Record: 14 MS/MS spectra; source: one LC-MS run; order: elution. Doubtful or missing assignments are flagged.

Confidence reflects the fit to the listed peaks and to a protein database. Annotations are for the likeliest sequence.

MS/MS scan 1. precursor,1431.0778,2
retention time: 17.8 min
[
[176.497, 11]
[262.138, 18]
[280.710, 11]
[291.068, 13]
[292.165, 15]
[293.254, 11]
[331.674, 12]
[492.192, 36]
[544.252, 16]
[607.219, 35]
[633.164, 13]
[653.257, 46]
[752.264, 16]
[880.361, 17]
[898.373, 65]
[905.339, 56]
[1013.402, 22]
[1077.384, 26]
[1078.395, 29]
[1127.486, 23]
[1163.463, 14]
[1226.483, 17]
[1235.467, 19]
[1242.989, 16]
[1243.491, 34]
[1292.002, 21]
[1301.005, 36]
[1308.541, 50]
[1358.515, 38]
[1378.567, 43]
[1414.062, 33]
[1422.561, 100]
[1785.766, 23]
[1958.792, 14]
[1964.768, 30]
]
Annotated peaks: no assignments
Proposed sequence: unassigned

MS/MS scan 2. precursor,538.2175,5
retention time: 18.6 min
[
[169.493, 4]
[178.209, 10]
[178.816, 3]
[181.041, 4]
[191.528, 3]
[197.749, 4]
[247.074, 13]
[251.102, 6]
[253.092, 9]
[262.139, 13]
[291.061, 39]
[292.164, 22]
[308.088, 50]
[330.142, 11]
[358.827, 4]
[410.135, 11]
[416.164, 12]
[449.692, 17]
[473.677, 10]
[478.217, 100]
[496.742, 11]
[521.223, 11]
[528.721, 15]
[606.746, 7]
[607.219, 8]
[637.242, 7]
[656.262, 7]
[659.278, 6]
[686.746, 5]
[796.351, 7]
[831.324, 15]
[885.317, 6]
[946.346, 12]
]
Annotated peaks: no assignments
Proposed sequence: unassigned

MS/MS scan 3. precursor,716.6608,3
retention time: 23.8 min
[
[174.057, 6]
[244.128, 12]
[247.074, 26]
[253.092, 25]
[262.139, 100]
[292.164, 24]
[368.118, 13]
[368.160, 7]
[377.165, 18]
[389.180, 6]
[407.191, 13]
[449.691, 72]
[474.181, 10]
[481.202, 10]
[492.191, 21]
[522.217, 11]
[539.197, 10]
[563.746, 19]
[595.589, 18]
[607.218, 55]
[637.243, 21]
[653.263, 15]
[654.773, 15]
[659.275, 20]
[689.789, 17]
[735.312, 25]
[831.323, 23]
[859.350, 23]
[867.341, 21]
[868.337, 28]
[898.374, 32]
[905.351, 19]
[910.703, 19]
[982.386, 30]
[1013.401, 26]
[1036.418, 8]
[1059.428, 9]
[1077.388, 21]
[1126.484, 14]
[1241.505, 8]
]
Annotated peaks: no assignments
Proposed sequence: no reliable match

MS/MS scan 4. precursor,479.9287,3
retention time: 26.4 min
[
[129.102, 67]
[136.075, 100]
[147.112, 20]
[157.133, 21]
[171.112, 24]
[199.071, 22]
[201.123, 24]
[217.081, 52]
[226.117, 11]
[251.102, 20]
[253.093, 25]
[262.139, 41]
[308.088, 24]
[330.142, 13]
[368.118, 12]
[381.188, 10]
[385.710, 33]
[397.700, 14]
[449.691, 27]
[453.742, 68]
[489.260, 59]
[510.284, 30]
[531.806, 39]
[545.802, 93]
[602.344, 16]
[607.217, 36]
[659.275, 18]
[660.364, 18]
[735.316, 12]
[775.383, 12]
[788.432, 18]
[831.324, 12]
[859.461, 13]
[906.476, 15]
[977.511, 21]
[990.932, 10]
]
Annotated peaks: b2+ = 171.112 | b8+ = 906.476 | b8++ = 453.742 | b9++ = 510.284 | b10++ = 545.802 | b11++ = 602.344 | y2-H2O+ = 217.081 | b7-H2O+ = 775.383
Proposed sequence: IGDQNKHLIAIES
Chance of being right: 0.90
Modifications: none
Matched intensity: 30%
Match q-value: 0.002

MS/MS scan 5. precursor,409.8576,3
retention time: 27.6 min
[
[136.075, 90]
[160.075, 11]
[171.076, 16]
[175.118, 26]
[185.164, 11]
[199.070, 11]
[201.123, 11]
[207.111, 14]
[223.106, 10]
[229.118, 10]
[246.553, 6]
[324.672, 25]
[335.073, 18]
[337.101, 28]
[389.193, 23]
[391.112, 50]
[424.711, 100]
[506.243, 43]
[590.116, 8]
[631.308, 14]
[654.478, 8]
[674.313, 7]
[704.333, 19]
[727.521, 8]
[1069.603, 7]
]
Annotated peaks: y1+ = 175.118 | y4++ = 324.672 | y5++ = 389.193 | y6++ = 424.711 | y7++ = 506.243 | y4-NH3+ = 631.308 | b2-H2O+ = 199.070 | Y immonium = 136.075
Proposed sequence: ESYAEMWRR
Chance of being right: 0.98
Modifications: none
Matched intensity: 58%
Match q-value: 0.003

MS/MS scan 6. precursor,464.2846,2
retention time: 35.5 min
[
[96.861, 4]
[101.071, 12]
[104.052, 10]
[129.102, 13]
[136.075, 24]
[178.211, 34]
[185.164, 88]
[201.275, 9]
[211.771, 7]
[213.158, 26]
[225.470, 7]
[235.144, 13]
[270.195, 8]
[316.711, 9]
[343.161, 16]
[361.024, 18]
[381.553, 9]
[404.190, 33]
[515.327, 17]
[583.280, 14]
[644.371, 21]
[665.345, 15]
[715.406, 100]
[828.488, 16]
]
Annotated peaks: y4+ = 515.327 | y5+ = 644.371 | y6+ = 715.406 | y7+ = 828.488 | b2+ = 213.158 | a2+ = 185.164
Proposed sequence: VLAENLLR
Chance of being right: 0.90
Modifications: none
Matched intensity: 51%
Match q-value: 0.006

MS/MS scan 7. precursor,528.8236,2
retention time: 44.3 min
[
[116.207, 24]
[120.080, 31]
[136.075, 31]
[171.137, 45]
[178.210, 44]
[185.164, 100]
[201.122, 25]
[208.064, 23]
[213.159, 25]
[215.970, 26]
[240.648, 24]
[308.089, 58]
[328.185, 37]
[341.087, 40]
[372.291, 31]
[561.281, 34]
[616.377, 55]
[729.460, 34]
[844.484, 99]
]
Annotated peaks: y6+ = 616.377 | y7+ = 729.460 | y8+ = 844.484 | b2+ = 213.159 | b3+ = 328.185 | a2+ = 185.164 | internal-VT = 201.122
Proposed sequence: LVDLGVTLAR
Chance of being right: 0.85
Modifications: none
Matched intensity: 48%
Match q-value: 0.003

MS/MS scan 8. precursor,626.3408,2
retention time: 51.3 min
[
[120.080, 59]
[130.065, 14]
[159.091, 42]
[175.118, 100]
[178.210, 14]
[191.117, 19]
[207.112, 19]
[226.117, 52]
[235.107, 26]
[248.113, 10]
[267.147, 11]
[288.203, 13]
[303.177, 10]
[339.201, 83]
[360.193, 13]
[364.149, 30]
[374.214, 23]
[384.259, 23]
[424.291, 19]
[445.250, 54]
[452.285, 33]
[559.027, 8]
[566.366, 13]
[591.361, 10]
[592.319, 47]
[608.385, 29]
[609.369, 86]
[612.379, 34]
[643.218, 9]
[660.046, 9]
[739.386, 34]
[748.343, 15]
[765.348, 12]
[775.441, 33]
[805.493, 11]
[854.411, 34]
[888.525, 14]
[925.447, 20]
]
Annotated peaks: y1+ = 175.118 | y5+ = 612.379 | y6+ = 775.441 | y7+ = 888.525 | b2+ = 235.107 | b3+ = 364.149 | a2+ = 207.112 | internal-PLQ = 339.201 | F immonium = 120.080
Proposed sequence: SFEIYPLQVR
Chance of being right: 0.85
Modifications: none
Matched intensity: 37%
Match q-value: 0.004
Likely interfering peptide: QHPEVSSWADFFAAQR/3 at m/z 625.96, with y2+ = 303.177 | y3+ = 374.214 | y4+ = 445.250 | y5+ = 592.319 | y6+ = 739.386 | b7+ = 765.348 | y7+ = 854.411 | y8+ = 925.447

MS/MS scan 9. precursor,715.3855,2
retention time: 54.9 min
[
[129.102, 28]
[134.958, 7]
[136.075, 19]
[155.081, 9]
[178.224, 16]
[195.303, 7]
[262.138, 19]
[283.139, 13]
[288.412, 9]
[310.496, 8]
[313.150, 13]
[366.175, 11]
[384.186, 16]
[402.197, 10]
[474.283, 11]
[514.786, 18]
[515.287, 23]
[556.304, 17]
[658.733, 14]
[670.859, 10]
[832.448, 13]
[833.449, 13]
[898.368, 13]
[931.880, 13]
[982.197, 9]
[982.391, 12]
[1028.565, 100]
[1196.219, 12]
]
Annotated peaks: y3+ = 474.283 | y6+ = 832.448 | y8+ = 1028.565 | y8++ = 514.786 | b5+ = 402.197 | y9-H2O++ = 556.304 | y12-H2O++ = 670.859 | b4-H2O+ = 283.139 | b5-H2O+ = 384.186 | y8++ iso1 = 515.287 | y6+ iso1 = 833.449
Proposed sequence: AATGTPVMNLWLR
Chance of being right: 0.85
Modifications: none
Matched intensity: 53%
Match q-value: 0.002

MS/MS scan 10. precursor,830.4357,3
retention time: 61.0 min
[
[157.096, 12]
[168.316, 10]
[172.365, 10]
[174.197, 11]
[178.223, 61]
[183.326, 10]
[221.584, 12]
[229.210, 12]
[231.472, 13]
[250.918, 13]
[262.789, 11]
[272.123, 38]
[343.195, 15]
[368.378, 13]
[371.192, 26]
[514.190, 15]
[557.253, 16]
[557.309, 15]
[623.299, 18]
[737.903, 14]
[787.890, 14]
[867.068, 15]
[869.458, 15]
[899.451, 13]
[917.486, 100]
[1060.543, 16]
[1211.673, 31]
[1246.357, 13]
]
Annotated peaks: y11+ = 1211.673 | y17++ = 917.486 | b2+ = 157.096 | b3+ = 272.123 | b4+ = 371.192 | a4+ = 343.195 | internal-PPEDLA = 623.299
Proposed sequence: GVDVVDAPPEDLAPALADHYLALK
Chance of being right: 0.60

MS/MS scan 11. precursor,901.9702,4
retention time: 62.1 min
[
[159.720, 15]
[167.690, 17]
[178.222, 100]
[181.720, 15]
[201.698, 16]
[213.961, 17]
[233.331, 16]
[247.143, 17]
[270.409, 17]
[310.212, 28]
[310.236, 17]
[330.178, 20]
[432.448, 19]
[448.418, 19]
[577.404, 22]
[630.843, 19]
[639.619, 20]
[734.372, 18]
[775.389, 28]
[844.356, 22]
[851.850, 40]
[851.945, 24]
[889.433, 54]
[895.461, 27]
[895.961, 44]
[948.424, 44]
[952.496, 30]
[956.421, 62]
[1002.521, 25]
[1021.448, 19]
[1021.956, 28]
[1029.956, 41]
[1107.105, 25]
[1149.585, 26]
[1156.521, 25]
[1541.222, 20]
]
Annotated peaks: no assignments
Proposed sequence: no confident match

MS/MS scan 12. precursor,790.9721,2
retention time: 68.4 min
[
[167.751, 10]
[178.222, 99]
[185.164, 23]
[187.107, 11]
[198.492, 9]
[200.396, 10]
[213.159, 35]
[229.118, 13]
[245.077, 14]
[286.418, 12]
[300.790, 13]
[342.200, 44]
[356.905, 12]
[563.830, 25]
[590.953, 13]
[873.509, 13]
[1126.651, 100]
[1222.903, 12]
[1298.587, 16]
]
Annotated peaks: y9+ = 873.509 | y12+ = 1126.651 | y12++ = 563.830 | b2+ = 213.159 | b3+ = 342.200 | a2+ = 185.164 | internal-VS = 187.107 | internal-VE = 229.118
Proposed sequence: LVELPGVVSVVLGGSR
Chance of being right: 0.90
Modifications: none
Matched intensity: 55%
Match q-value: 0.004

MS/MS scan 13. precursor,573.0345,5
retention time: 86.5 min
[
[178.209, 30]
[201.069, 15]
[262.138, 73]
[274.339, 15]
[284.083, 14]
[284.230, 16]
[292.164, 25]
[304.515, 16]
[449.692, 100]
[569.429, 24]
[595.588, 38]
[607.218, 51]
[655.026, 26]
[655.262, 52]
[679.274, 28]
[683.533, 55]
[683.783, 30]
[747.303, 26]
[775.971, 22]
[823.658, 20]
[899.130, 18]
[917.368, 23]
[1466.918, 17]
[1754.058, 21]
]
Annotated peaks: no assignments
Proposed sequence: none found

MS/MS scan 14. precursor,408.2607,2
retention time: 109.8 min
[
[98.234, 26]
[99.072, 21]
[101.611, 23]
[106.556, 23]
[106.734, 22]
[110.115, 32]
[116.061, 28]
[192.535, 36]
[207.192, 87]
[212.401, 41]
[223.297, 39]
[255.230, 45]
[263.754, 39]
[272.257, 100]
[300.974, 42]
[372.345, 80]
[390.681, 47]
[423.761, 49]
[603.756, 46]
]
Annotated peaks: no assignments
Proposed sequence: no confident match

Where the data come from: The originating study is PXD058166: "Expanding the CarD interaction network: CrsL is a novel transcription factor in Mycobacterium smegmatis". This one is from Mycolicibacterium smegmatis. FLAG pull-downs were used to find interaction partners of the essential transcription factor CarD and of ApeB in Mycobacterium smegmatis. Eluates from CarD-FLAG, ApeB-FLAG and untagged wild-type strains were analysed at exponential and stationary growth phase, one run each. The digest was prepared with trypsin. How were the spectra acquired? On Orbitrap Fusion Lumos, using HCD.